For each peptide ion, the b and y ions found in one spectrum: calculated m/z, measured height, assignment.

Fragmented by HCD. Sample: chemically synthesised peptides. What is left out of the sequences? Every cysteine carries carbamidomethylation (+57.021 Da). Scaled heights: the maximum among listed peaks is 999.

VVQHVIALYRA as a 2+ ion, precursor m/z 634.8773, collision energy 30
199.144 | 150 b2; 327.203 | 150 b3; 409.219 | 100 y3; 464.262 | 370 b4; 471.780 | 539 y8^2; 522.303 | 130 y4; 535.809 | 220 y9^2; 563.330 | 300 b5; 585.343 | 180 y10^2; 590.353 | 110 b10^2;
593.341 | 440 y5; 676.414 | 90 b6; 706.425 | 999 y6; 747.451 | 90 b7; 805.493 | 719 y7; 860.535 | 40 b8; 942.552 | 619 y8; 1070.611 | 250 y9

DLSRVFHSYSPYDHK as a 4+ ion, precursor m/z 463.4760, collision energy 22
142.589 | 70 y2^2; 147.113 | 20 y1; 229.118 | 40 b2; 284.172 | 100 y2; 330.161 | 190 y5^2; 373.677 | 30 y6^2; 398.196 | 40 b10^3; 399.199 | 330 y3; 428.227 | 80 b7^2; 471.743 | 60 b8^2;
472.251 | 30 b4; 498.725 | 80 y8^2; 541.595 | 559 y13^3; 553.275 | 170 b9^2; 562.262 | 210 y4; 567.254 | 100 y9^2; 568.930 | 20 b14^3; 571.320 | 40 b5; 579.290 | 40 y14^3; 596.791 | 999 b10^2;
659.315 | 150 y5; 718.388 | 70 b6; 746.347 | 70 y6; 784.362 | 110 b13^2

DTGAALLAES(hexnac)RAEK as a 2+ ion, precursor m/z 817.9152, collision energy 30
147.113 | 200 y1; 217.082 | 120 b2; 274.103 | 380 b3; 276.155 | 70 y2; 345.140 | 629 b4; 347.193 | 80 y3; 416.178 | 999 b5; 503.294 | 70 y4; 529.262 | 869 b6; 553.788 | 10 y8^2;
610.330 | 20 y9^2; 642.346 | 320 b7; 645.849 | 50 y10^2; 681.367 | 20 y11^2; 709.878 | 20 y12^2; 713.383 | 120 b8; 760.402 | 60 y13^2; 793.405 | 190 y5; 842.425 | 30 b9; 922.448 | 280 y6;
993.485 | 869 y7; 1106.569 | 779 y8; 1219.653 | 410 y9; 1290.690 | 350 y10; 1361.727 | 20 y11; 1418.749 | 50 y12; 1488.718 | 60 b13

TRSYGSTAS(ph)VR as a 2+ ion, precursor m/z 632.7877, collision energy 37
175.119 | 999 y1; 258.156 | 190 b2; 274.187 | 440 y2; 283.140 | 50 b5^2; 345.188 | 110 b3; 565.273 | 80 b5; 652.305 | 110 b6; 753.353 | 170 b7; 824.390 | 110 b8

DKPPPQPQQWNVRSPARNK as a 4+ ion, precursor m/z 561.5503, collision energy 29
147.113 | 82 y1; 244.129 | 134 b2; 261.156 | 21 y2; 332.177 | 62 b6^2; 341.182 | 21 b3; 438.235 | 103 b4; 521.299 | 31 y9^2; 527.618 | 340 y13^3; 535.287 | 93 b5; 602.655 | 21 y15^3;
614.339 | 155 y10^2; 635.006 | 113 y16^3; 661.682 | 82 b17^3; 663.346 | 82 b6; 667.357 | 360 y17^3; 672.379 | 62 y6; 678.368 | 258 y11^2; 742.397 | 82 y12^2; 790.924 | 999 y13^2; 903.480 | 41 y15^2

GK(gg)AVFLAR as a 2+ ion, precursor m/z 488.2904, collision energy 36
175.119 | 140 y1; 246.156 | 50 y2; 300.167 | 50 b2; 359.240 | 60 y3; 371.204 | 50 b3; 506.309 | 260 y4; 605.377 | 360 y5; 676.414 | 999 y6

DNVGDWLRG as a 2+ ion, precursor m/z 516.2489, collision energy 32
230.077 | 659 b2; 232.140 | 60 y2; 329.146 | 40 b3; 345.224 | 90 y3; 531.304 | 420 y4; 646.331 | 210 y5; 703.352 | 999 y6; 802.421 | 290 y7